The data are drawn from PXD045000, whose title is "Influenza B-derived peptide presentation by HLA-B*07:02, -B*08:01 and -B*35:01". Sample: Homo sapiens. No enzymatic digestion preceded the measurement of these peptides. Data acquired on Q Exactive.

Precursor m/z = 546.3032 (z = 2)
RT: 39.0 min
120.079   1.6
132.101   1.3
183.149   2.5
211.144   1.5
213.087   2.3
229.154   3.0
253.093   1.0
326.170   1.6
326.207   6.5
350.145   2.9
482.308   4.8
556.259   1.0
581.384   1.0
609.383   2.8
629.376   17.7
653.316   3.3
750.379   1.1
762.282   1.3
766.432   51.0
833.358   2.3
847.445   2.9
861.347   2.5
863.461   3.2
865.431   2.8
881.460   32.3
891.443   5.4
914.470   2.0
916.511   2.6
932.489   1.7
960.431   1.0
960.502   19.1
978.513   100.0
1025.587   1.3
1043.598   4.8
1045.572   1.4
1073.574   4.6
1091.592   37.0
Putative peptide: IPDHFRPPL [confident]
Calculated monoisotopic mass: 1090.5924 Da; Precursor error: -0.5 ppm; Bond coverage: 8 of 8; From protein: Probable fibrosin-1 (FBRS, Q9HAH7); Position in protein: 72-80; Stretches of unproven order: none
Fragment assignments:
120.079   1.6 = imm(F)
132.101   1.3 = y1
183.149   2.5 = a2
211.144   1.5 = b2
213.087   2.3 = internal-PD
229.154   3.0 = y2
253.093   1.0 = internal-DH
326.170   1.6 = b3
326.207   6.5 = y3
350.145   2.9 = internal-PDH
482.308   4.8 = y4
556.259   1.0 = internal-DHFR
581.384   1.0 = unknown
609.383   2.8 = unknown
629.376   17.7 = y5
653.316   3.3 = internal-PDHFR
750.379   1.1 = unknown
762.282   1.3 = unknown
766.432   51.0 = y6
833.358   2.3 = unknown
847.445   2.9 = unknown
861.347   2.5 = unknown
863.461   3.2 = unknown
865.431   2.8 = unknown
881.460   32.3 = y7
891.443   5.4 = unknown
914.470   2.0 = unknown
916.511   2.6 = unknown
932.489   1.7 = unknown
960.431   1.0 = unknown
960.502   19.1 = b8
978.513   100.0 = y8
1025.587   1.3 = unknown
1043.598   4.8 = unknown
1045.572   1.4 = unknown
1073.574   4.6 = unknown
1091.592   37.0 = precursor